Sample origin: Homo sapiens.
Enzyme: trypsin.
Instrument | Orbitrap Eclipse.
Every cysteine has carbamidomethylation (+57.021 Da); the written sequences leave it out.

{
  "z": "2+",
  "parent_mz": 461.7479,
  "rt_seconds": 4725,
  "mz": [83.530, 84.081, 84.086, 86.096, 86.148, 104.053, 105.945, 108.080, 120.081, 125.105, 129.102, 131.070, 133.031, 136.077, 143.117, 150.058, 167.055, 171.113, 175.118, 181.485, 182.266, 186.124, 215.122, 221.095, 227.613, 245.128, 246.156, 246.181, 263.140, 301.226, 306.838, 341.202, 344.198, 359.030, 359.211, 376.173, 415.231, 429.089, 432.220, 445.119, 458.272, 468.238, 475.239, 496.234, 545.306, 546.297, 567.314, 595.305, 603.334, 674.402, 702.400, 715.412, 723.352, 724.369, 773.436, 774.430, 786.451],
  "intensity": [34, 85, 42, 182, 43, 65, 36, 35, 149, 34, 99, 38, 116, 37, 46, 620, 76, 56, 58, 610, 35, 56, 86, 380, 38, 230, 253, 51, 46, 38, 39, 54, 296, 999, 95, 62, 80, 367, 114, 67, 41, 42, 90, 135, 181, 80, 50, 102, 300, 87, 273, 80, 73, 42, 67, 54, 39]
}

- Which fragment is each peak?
  y1 at 150.058; y2 at 221.095; b5 at 603.334; internal-PFV at 344.198; b6 at 702.400; immonium F at 120.081; b3 at 359.211; internal-VMPF at 475.239; a6 at 674.402; immonium K-NH3 at 84.081; internal-PFVA at 415.231; b7 at 773.436; immonium M at 104.053; b3-H2O at 341.202

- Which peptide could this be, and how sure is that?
  KVMPFVAM (confidence 95%)

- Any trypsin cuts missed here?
  No cut occurred after K1, so the count is 1.

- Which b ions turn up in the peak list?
  b3, b5, b6 and b7.

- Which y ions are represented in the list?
  y1 and y2.